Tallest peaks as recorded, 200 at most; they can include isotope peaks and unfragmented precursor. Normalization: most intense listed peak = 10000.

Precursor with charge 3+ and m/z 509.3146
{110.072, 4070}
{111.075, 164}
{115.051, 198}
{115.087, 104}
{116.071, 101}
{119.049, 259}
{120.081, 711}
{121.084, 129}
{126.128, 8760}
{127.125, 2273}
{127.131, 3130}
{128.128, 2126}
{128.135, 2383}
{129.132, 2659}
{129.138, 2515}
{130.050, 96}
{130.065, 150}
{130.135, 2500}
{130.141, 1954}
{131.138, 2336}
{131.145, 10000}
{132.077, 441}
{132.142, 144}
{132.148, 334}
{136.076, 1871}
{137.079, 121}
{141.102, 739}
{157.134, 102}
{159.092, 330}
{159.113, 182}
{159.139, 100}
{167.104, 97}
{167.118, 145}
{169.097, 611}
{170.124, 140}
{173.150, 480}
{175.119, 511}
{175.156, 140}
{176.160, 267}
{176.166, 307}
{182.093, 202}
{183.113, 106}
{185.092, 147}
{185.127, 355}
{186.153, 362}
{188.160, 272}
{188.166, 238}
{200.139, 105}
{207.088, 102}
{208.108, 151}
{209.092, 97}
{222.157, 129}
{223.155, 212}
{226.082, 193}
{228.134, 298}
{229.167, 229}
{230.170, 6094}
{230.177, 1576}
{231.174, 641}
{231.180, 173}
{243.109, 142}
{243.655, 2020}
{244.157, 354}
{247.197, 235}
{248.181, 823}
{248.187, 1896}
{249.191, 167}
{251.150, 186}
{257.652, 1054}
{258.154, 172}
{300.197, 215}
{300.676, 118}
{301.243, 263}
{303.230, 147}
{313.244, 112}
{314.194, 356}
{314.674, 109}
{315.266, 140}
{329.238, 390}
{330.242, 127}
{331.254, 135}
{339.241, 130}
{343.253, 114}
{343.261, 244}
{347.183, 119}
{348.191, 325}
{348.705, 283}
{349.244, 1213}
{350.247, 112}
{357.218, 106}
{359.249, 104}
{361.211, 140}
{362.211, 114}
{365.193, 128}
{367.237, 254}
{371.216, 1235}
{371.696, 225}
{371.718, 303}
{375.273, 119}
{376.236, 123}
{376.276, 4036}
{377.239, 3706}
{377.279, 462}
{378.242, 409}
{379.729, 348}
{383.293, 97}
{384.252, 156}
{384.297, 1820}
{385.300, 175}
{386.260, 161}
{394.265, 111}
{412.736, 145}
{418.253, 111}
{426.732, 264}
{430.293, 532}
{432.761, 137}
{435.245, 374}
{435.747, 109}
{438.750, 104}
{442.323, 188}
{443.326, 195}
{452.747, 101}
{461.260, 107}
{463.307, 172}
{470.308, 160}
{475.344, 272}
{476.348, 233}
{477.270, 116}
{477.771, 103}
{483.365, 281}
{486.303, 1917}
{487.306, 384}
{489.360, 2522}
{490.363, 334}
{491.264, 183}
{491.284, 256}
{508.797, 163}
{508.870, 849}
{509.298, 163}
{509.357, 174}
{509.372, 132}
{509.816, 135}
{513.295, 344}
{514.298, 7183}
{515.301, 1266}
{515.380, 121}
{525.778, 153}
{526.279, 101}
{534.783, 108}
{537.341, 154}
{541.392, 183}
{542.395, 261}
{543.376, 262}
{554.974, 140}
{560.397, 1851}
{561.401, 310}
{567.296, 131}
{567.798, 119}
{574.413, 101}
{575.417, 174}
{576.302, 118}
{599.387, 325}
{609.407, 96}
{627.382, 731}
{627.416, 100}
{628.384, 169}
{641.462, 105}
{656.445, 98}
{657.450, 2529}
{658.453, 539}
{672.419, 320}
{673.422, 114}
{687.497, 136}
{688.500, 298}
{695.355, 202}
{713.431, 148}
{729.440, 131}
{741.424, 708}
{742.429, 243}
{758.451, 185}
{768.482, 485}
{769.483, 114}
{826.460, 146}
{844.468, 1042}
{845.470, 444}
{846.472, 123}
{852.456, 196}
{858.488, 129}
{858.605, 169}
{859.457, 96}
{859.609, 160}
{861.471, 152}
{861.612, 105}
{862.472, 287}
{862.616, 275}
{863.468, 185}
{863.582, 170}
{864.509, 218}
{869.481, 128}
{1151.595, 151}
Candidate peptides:
#1 (tmt)-FHINQPALK(tmt): firm, 99%
Mods: a TMT 6/10/11-plex tag on the N-terminus and a TMT 6/10/11-plex tag on K9
Molecular formula: C66[13C]8H118N16[15N]2O16
Calculated monoisotopic mass: 1524.9182 Da
Precursor mass error: +2.4 ppm
Matched intensity: 72%
Cleavages seen: 8 of 8
Protein: Outer mitochondrial transmembrane helix translocase (ATAD1, Q8NBU5)
Location: 255-263
Organism: Homo sapiens
Observed mass: 1524.922 Da
Residues whose order the peaks leave open: none
What each peak is:
y(1) +K(tmt) 376.276
y(2) +L 489.360
y(3) +A 560.397
y(4) +P 657.450
b(1) +(tmt)-F 377.239
b(2) +H 514.298
b(2)++ 257.652
b(3) +I 627.382
b(3)++ 314.194
b(4) +N 741.424
b(4)++ 371.216
b(5) +Q 869.481
b(5)++ 435.245
y(1)-NH3 359.249
y(3)-NH3 543.376
y(5)-NH3 768.482
b(5)-NH3 852.456
b(5)-NH3++ 426.732
a(1) 349.244
a(2) 486.303
a(3) 599.387
a(4) 713.431
internal PA-CO 141.102
internal AL-CO 157.134
internal PA 169.097
internal AL 185.127
internal IN-CO 200.139
internal HI-CO 223.155
internal IN 228.134
internal NQ 243.109
internal HI 251.150
internal HIN 365.193
H immonium 110.072
F immonium 120.081
tag ion 230.170
tag reporter 126.128
tag reporter 127.125
tag reporter 127.131
tag reporter 128.128
tag reporter 128.135
tag reporter 129.132
tag reporter 129.138
tag reporter 130.135
tag reporter 130.141
tag reporter 131.138
tag reporter 131.145
H immonium M+1 111.075
F immonium M+1 121.084
tag reporter M+1 132.142
tag reporter M+1 132.148
tag ion M+1 231.174
b(2)++ M+1 258.154
a(1) M+1 350.247
b(4)++ M+1 371.718
y(1) M+1 377.279
b(1) M+1 378.242
b(5)++ M+1 435.747
a(2) M+1 487.306
y(2) M+1 490.363
b(2) M+1 515.301
y(3) M+1 561.401
b(3) M+1 628.384
y(4) M+1 658.453
b(4) M+1 742.429
y(5)-NH3 M+1 769.483

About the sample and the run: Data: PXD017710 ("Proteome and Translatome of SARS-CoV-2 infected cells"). Sample source (organism): Homo sapiens. Experimental condition: run type: fraction series; material: cells; fraction: 8. The sample was digested using trypsin. Precursors were fragmented using HCD; instrument: Q Exactive HF.